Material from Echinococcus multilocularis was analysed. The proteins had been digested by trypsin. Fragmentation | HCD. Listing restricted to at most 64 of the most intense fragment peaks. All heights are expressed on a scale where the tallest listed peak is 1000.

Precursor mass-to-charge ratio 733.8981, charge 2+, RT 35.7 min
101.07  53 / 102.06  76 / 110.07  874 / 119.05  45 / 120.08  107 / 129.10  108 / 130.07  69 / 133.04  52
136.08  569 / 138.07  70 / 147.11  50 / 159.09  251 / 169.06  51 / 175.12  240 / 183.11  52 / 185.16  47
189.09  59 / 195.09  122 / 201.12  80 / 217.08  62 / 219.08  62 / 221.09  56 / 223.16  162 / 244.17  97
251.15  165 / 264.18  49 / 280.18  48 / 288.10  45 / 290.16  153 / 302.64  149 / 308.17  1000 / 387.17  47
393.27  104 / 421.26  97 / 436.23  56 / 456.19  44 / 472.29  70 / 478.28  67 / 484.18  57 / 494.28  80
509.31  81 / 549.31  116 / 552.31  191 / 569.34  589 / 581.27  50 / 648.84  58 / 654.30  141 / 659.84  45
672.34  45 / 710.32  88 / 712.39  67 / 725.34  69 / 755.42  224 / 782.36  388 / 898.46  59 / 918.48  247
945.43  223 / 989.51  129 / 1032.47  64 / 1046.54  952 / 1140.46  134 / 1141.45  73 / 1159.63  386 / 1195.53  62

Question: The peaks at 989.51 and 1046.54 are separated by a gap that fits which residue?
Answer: With a residue mass of 57.02, glycine (G) matches the gap of 57.03.

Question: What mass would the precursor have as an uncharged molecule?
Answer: 1465.782 Da, found by subtracting 1.00728 from the m/z and multiplying the difference by 2.

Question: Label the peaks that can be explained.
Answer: {"y1": 175.12, "y4": 472.29, "y5": 569.34, "y6": 755.42, "y7": 918.48, "y8": 989.51, "y9": 1046.54, "y10": 1159.63, "y11²⁺": 648.84, "b3": 308.17, "b4": 421.26, "b5": 478.28, "b6": 549.31, "b8": 898.46, "y5-NH3": 552.31, "b3-H2O": 290.16, "a3": 280.18, "internal SL-H2O": 183.11, "internal GH": 195.09, "internal SL": 201.12, "internal HL-CO": 223.16, "internal HL": 251.15, "immonium H": 110.07, "immonium Y": 136.08, "immonium W": 159.09}

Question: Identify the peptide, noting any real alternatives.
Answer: LGHLGAYWPPSLR
Assignment confidence: almost certain

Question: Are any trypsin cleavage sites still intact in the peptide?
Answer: Zero missed sites.

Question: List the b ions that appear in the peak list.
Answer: b3, b4, b5, b6 and b8.

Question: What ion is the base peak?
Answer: Identity of m/z 308.17: b3 - the first 3 residues (LGH), charge 1+.